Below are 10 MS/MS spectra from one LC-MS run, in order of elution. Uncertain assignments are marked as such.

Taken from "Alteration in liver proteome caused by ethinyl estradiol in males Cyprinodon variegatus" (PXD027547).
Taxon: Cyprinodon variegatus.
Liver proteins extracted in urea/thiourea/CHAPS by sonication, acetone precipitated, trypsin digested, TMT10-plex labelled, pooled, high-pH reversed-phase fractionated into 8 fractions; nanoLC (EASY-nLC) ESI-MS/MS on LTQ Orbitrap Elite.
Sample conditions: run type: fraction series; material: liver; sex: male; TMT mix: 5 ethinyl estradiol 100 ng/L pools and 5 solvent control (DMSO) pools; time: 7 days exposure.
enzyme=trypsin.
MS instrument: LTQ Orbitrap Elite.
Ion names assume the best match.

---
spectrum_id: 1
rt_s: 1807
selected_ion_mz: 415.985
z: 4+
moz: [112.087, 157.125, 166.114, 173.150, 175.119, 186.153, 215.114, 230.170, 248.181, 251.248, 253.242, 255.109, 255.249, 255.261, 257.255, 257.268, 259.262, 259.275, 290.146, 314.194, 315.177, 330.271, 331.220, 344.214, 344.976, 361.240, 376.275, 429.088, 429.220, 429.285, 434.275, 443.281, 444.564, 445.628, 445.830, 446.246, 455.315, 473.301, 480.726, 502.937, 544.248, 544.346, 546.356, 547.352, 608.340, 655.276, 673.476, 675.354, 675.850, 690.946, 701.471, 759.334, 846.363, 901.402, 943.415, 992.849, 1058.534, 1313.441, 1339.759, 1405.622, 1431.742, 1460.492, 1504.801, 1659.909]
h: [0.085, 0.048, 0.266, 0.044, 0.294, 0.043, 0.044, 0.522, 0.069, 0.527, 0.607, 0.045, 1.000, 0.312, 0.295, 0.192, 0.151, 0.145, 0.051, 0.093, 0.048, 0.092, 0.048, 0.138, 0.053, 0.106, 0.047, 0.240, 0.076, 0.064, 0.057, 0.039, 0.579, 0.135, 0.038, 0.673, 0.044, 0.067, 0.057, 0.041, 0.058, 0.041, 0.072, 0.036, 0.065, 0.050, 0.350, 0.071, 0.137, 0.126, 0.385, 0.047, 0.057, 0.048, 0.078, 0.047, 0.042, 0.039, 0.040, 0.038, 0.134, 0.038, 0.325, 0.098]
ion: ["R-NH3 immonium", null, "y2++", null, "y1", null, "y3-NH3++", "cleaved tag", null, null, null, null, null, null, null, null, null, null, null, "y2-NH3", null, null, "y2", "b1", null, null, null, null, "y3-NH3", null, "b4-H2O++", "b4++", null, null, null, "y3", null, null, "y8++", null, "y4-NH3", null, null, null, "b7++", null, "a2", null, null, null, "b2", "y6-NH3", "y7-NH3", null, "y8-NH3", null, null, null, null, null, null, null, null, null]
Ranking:
1) [TMT6plex]-NK[TMT6plex]PSSQDDRR (confidence 95%)

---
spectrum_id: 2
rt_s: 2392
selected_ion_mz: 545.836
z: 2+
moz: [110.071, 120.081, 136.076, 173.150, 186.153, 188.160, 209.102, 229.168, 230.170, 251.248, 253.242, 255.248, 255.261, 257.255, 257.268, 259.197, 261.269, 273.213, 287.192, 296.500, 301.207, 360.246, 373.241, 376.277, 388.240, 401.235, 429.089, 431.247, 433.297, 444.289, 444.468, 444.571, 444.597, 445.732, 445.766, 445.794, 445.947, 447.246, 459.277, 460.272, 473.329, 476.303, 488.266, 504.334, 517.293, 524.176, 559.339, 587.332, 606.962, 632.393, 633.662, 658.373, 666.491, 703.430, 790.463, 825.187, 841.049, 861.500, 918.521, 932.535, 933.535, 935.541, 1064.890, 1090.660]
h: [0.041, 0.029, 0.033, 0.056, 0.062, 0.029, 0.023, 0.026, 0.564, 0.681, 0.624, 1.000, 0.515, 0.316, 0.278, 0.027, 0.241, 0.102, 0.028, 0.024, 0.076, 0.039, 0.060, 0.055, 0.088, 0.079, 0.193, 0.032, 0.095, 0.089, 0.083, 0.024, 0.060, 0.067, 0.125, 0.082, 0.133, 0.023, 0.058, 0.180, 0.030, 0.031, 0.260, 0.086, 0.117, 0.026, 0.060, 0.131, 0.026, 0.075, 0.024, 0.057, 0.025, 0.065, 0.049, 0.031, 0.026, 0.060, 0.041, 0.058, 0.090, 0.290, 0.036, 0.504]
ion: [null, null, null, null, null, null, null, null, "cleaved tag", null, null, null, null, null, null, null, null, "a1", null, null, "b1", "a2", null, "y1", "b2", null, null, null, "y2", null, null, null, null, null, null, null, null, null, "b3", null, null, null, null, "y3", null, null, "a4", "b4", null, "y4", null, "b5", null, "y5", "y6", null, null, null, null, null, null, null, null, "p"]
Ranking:
1) [TMT6plex]-ASAQAGK[TMT6plex] (confidence 90%)

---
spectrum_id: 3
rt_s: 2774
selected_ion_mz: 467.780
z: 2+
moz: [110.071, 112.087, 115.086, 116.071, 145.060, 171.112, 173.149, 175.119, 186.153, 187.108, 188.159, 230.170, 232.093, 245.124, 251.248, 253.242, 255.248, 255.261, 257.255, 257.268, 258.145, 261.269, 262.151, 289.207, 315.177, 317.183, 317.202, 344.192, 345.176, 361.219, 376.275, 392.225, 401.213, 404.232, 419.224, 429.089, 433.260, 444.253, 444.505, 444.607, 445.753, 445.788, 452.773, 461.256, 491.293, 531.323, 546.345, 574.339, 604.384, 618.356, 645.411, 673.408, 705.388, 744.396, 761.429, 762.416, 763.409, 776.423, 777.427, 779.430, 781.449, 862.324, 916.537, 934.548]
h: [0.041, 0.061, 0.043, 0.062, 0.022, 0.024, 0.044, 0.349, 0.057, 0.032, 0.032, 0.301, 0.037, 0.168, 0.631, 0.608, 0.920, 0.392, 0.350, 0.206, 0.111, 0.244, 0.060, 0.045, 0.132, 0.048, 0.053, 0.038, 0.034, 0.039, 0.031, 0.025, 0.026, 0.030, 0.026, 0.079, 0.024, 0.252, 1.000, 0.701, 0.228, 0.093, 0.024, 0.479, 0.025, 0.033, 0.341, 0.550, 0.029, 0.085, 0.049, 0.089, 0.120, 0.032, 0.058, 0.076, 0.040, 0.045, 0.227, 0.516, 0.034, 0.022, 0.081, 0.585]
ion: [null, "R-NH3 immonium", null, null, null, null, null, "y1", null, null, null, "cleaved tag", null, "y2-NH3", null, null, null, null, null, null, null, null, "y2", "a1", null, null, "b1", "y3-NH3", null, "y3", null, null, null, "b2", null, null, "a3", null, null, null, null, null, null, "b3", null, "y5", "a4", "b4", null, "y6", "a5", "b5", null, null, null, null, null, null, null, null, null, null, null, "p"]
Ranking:
1) [TMT6plex]-SSGLVSR (confidence 80%)

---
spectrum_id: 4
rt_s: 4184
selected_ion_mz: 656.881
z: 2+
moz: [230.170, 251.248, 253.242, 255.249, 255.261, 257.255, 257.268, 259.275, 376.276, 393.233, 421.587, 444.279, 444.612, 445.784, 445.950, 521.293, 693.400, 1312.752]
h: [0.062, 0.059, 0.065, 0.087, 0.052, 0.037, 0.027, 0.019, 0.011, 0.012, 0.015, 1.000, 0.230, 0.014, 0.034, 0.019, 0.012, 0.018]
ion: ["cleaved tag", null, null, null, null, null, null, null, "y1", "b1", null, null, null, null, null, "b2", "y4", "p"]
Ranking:
1) [TMT6plex]-YQVSTEK[TMT6plex] (confidence 75%)

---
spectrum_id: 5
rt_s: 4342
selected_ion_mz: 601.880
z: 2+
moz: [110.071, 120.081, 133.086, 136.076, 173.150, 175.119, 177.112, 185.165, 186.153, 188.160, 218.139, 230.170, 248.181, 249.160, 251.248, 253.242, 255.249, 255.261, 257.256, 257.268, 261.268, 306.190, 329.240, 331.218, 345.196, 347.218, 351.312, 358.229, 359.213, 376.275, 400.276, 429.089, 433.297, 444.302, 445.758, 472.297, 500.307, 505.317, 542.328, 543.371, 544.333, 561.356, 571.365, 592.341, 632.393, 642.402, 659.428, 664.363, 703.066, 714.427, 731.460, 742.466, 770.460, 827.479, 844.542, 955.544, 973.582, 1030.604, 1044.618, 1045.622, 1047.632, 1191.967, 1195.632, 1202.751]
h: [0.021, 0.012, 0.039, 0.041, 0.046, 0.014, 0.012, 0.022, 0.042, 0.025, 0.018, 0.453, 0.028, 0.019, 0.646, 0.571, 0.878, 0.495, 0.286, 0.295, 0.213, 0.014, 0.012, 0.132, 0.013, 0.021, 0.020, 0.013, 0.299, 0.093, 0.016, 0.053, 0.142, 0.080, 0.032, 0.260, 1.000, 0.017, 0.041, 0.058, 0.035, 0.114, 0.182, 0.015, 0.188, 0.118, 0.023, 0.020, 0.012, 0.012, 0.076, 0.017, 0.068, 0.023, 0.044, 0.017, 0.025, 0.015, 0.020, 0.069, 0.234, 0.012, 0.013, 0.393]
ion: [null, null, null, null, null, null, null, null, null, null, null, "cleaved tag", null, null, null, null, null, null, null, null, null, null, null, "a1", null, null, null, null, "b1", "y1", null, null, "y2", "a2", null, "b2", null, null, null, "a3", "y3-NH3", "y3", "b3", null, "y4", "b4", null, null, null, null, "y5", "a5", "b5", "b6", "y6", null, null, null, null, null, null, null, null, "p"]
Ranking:
1) [TMT6plex]-ELVAQGK[TMT6plex] (confidence 85%)

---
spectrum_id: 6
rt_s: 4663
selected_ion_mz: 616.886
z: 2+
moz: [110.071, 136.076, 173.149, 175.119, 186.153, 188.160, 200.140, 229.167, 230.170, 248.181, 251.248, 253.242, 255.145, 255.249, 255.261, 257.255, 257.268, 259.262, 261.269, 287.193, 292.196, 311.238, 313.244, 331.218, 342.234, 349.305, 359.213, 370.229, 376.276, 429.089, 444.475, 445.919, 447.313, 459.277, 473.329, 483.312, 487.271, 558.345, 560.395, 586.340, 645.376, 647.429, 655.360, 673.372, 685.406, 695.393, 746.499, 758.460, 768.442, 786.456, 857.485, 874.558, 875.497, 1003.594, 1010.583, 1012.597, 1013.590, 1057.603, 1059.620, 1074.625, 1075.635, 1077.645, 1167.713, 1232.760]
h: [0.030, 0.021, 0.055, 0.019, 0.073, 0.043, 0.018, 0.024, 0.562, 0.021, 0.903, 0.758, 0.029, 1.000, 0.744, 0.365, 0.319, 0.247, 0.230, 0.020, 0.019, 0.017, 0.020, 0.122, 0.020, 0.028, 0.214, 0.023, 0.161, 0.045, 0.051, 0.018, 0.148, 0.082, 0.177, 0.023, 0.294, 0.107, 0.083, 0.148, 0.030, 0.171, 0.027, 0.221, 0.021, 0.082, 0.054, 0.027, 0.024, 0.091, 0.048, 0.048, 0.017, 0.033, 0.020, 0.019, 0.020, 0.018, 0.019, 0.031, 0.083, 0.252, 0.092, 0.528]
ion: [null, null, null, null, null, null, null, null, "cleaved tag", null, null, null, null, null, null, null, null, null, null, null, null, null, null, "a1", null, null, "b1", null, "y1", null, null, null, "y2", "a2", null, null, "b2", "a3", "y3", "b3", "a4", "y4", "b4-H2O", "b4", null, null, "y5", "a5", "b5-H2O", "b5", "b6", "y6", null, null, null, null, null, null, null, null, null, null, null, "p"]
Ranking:
1) [TMT6plex]-EQVSLAK[TMT6plex] (confidence 95%)

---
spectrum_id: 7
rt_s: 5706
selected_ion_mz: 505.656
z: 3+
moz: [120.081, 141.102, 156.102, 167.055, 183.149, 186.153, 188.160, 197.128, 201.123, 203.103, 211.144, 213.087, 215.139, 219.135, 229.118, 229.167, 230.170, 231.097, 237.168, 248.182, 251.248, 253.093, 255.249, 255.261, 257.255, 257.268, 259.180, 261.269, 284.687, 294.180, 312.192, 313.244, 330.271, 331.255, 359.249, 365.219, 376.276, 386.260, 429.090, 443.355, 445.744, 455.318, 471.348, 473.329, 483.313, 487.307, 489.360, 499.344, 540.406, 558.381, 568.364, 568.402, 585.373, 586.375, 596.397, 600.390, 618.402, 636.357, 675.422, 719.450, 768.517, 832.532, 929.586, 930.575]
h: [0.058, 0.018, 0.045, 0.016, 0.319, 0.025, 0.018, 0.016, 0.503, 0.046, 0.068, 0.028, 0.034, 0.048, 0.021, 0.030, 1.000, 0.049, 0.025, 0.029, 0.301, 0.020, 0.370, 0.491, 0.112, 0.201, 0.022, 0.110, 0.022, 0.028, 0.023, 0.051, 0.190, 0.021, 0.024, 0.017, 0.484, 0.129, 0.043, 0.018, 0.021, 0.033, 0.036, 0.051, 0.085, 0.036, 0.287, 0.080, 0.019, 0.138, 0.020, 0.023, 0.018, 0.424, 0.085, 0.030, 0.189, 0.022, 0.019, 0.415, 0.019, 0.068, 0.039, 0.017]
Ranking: unidentified

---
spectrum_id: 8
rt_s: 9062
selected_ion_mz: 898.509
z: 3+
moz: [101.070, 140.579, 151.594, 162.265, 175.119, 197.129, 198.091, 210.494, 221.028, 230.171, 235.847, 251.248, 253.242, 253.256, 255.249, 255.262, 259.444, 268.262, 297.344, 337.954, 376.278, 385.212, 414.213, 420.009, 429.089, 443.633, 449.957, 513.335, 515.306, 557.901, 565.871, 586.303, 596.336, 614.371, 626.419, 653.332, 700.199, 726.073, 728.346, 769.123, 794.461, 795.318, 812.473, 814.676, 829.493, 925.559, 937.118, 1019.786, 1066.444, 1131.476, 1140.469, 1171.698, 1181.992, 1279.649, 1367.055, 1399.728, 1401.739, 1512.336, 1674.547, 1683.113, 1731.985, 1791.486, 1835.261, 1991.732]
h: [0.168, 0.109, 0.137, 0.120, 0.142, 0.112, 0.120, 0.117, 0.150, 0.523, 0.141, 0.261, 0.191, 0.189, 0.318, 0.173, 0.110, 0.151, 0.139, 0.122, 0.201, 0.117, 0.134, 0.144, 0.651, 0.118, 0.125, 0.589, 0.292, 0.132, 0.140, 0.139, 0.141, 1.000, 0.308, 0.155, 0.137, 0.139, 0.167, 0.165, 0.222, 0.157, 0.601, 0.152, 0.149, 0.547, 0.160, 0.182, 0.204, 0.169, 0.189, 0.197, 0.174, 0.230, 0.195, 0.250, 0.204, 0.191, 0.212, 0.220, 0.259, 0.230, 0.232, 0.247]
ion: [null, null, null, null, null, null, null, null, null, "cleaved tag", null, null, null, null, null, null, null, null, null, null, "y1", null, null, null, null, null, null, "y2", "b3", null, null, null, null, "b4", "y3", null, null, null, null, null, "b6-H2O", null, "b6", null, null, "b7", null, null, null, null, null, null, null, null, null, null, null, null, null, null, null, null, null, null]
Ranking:
1) [TMT6plex]-VEGVPTIIALGTDTNEEVLHK[TMT6plex] (confidence 90%)

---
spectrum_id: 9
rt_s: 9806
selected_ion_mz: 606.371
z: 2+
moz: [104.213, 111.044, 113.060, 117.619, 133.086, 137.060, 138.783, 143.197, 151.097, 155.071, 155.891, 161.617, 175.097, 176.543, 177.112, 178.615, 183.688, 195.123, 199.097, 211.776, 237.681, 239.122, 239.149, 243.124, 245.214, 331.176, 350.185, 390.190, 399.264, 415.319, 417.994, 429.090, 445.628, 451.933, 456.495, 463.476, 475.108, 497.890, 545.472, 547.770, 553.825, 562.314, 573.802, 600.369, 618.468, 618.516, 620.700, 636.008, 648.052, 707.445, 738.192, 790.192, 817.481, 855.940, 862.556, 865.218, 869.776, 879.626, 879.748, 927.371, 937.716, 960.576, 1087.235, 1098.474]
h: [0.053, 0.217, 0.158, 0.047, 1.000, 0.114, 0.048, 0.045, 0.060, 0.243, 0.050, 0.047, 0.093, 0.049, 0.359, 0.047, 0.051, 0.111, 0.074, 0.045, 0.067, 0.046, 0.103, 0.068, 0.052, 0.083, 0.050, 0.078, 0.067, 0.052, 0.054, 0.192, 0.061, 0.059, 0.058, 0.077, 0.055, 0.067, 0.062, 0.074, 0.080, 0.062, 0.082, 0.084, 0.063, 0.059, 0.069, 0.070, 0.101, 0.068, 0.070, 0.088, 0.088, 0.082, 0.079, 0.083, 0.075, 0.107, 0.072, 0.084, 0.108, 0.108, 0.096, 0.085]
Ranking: not identified

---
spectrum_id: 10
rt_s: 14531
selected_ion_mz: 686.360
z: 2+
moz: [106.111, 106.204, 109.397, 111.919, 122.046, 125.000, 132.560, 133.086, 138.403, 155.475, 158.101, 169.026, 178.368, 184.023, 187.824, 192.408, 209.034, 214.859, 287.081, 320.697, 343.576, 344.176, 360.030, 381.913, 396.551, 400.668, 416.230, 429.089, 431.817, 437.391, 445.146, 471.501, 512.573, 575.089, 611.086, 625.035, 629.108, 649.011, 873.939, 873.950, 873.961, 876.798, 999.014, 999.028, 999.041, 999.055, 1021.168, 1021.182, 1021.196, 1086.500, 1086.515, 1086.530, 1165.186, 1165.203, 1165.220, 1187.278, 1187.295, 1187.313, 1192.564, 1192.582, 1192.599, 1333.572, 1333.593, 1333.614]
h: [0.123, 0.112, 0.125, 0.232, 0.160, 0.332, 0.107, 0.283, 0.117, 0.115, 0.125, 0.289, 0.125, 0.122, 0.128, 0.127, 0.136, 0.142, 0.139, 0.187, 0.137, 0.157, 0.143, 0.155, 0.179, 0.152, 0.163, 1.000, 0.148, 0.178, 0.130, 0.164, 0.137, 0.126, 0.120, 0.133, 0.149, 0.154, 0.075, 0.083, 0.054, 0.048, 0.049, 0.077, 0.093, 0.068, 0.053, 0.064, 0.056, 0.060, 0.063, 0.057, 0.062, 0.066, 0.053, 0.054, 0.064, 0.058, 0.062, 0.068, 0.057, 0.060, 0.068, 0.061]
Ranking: not identified